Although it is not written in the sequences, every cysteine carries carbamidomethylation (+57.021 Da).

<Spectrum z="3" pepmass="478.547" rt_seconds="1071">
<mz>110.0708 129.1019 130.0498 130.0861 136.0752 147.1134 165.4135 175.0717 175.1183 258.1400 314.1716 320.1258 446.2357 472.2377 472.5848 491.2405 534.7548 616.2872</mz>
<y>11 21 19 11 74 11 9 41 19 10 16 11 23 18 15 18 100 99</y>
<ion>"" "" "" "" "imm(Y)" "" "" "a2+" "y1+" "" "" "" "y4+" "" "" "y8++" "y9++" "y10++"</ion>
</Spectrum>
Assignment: DSYSSREYPSSR
Reliability: 90%
PTMs: none
Elemental formula: C59H88N18O24
Taxon: Mus musculus

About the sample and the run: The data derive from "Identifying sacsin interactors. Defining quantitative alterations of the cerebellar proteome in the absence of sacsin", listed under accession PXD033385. Organisms in this study: Homo sapiens and Mus musculus. The protease here was trypsin. The fragments were produced by HCD.